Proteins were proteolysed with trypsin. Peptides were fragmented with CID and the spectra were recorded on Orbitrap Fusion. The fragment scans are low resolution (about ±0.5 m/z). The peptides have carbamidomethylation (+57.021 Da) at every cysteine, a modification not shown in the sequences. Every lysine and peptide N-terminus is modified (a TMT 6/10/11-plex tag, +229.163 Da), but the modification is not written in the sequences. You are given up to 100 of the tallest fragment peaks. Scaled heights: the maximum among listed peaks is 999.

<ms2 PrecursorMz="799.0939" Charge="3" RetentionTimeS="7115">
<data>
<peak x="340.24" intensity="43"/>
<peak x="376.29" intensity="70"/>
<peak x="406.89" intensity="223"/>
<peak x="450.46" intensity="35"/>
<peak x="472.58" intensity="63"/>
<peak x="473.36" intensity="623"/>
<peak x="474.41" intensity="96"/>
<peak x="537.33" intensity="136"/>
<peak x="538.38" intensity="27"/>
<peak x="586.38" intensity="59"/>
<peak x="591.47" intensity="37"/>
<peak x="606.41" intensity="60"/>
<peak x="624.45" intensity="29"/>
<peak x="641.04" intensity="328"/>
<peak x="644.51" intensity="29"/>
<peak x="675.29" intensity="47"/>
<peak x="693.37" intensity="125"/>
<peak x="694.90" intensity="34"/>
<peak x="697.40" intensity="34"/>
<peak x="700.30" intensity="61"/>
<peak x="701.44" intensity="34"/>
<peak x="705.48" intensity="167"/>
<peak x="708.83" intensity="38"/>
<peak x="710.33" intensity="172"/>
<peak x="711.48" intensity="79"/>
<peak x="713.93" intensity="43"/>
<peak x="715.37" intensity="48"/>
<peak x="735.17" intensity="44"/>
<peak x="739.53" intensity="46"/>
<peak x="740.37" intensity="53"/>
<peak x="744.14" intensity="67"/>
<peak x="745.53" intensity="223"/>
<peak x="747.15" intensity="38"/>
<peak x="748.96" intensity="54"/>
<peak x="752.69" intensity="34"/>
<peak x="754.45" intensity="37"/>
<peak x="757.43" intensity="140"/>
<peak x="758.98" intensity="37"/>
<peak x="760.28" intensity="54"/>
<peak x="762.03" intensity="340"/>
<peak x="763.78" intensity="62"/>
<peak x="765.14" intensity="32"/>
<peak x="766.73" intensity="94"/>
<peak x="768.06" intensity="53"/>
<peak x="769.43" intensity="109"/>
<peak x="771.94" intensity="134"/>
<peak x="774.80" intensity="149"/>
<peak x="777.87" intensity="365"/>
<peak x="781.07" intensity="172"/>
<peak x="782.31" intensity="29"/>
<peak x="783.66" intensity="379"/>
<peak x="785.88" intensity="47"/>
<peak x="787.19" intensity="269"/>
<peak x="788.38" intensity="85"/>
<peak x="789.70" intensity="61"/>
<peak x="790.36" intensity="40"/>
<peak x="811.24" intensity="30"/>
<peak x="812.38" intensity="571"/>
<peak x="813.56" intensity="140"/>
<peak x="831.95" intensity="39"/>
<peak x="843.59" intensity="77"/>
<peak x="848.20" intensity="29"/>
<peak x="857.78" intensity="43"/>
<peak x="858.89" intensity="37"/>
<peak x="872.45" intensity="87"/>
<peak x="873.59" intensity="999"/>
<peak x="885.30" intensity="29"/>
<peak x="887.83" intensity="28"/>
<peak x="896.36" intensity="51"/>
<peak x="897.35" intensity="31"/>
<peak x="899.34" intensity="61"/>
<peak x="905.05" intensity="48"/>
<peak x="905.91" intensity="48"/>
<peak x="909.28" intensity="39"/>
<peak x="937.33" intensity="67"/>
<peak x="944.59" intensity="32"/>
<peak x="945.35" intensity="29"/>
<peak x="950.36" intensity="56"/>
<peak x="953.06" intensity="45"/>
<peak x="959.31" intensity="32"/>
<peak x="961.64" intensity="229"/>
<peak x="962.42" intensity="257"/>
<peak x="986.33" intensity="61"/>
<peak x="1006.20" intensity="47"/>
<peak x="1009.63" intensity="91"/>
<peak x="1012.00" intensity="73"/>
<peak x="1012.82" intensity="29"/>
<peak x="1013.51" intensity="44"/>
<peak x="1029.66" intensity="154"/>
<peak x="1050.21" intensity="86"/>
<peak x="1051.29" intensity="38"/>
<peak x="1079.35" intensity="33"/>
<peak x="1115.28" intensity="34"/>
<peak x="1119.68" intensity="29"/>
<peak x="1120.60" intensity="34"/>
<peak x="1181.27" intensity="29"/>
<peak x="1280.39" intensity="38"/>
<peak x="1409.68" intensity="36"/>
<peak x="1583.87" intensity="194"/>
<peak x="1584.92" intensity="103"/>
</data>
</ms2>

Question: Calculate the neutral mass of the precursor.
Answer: It comes to 2394.260 Da, via (m/z − 1.00728) × 3.

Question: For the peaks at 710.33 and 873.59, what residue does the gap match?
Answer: Spacing 163.26 -> tyrosine (Y), residue mass 163.06.

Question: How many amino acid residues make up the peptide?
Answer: Peptide length = 17 residues.

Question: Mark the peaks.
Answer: 376.29 y1+ +K; 473.36 y2+ +P; 586.38 y3+ +L; 715.37 y4+ +E; 812.38 y5+ +P; 406.89 y5++; 762.03 y12++; 843.59 y13++ +Y; 710.33 b4+; 873.59 b5+ +Y; 641.04 b9++; 1409.68 b10+ +E; 705.48 b10++; 1583.87 b12+ +SS; 962.42 b15++ +PEL; 783.66 b12-H2O++; 474.41 y2+ isotope; 711.48 b4+ isotope; 813.56 y5+ isotope; 1584.92 b12+ isotope

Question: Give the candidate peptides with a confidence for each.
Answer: AM[Oxidation]YVYPPNVESSPELPK
ID confidence: firm, 99%

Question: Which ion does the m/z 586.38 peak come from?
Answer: m/z 586.38, ion y3+, the last 3 residues (LPK), charge 1+.

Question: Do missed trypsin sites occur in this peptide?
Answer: None were missed.